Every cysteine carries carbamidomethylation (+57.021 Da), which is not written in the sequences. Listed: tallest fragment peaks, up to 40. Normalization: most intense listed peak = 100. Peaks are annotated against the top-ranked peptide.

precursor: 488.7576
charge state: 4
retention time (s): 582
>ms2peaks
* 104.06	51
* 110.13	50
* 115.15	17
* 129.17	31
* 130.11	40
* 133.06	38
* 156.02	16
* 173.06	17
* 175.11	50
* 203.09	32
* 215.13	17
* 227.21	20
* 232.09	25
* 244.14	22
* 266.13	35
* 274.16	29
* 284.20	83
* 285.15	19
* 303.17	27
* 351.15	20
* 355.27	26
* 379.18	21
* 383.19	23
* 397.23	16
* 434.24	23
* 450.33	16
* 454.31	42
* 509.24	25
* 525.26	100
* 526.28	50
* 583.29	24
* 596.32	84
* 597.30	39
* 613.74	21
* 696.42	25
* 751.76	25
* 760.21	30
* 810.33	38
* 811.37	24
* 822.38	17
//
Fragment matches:
mz,ion
284.20,y2
383.19,y3
454.31,y4
525.26,y5
596.32,y6
355.27,y7²⁺
583.29,y11²⁺
760.21,y14²⁺
203.09,b2
274.16,b3
434.24,b4
129.17,y1-H2O
130.11,y1-NH3
266.13,y2-H2O
175.11,a2
104.06,immonium M
110.13,immonium H
597.30,y6 M+1
ID: MAACPEKLDLNLAAAVHK, probability 99%
PTMs: only the fixed ones
Theoretical neutral mass: 1951.0019 Da
Error: -0.3 ppm
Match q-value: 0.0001
Precursor neutral mass: 1951.001 Da

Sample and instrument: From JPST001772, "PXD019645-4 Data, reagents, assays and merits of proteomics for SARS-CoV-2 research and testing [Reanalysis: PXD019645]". Enzymatic digestion was performed using trypsin. Mass spectrometer used: Orbitrap Fusion Lumos. Expect fragment mass errors of up to 0.5 m/z.